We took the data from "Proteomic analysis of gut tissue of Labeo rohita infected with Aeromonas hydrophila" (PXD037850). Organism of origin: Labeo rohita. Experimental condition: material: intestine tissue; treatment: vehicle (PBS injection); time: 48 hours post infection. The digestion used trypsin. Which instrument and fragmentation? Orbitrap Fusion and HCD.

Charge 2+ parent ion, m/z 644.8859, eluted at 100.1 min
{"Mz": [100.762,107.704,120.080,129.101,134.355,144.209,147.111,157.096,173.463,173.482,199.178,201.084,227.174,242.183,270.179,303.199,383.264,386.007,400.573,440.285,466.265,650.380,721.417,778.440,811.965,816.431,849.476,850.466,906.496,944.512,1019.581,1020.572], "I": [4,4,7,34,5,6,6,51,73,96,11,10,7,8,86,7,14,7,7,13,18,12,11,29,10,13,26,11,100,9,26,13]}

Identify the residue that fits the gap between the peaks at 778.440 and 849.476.
Gap 71.036: alanine (A), residue mass 71.037.

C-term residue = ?
K, that is, lysine.

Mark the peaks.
{"129.101": "a1", "147.111": "y1", "157.096": "b1", "199.178": "int LI-CO", "227.174": "int LI", "242.183": "a2", "270.179": "b2", "303.199": "y3", "383.264": "b3", "440.285": "b4", "466.265": "y4", "650.380": "y6", "721.417": "y7", "778.440": "y8", "849.476": "y9", "906.496": "y10", "1019.581": "y11"}

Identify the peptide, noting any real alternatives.
[Carbamyl]-LLIGAGALAYGVK
Confidence in the match: 90%

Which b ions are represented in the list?
b1, b2, b3 and b4.